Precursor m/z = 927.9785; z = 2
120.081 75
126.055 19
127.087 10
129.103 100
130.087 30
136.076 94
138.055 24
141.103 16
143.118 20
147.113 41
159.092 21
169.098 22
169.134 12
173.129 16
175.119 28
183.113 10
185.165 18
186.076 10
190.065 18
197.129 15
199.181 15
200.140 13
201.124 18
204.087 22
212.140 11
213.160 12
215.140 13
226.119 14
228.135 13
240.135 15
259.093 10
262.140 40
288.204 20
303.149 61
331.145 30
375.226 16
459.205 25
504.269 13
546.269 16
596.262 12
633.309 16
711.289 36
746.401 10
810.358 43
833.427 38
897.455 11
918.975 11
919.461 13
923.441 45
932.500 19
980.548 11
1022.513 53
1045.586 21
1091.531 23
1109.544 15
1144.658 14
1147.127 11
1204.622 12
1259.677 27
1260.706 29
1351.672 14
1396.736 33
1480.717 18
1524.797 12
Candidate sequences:
1. (cam)-C(cam)LQHDVLVSIEEIDK 0.70
2. another sequence or form 0.30
Neutral mass: 1853.942 Da
Fragment annotation: y1-H2O = 129.103, y1-NH3 = 130.087, y1 = 147.113, int(SI-CO) = 173.129, int(SI-H2O) = 183.113, int(VL-CO) = 185.165, a1 = 190.065, int(SI) = 201.124, int(VL) = 213.160, int(EE) = 259.093, y2 = 262.140, a2 = 303.149, b2 = 331.145, y3 = 375.226, b3 = 459.205, y4 = 504.269, b9-H2O++ = 546.269, b4 = 596.262, y5 = 633.309, b5 = 711.289, y6 = 746.401, b6 = 810.358, y7 = 833.427, parent-H2O++ = 918.975, parent-NH3++ = 919.461, b7 = 923.441, y8 = 932.500, b8 = 1022.513, y9 = 1045.586, b9-H2O = 1091.531, b9 = 1109.544, y10 = 1144.658, b10-H2O = 1204.622, y11 = 1259.677, b11 = 1351.672, y12 = 1396.736, b12 = 1480.717, y13 = 1524.797

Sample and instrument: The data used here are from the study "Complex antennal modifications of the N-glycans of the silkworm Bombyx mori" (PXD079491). The material is from Bombyx mori. The sample: extract: HILIC glycopeptide enrichment, trypsin in-solution digest. Enzyme: trypsin. Instrument used: Q Exactive HF. Fragmentation used: HCD.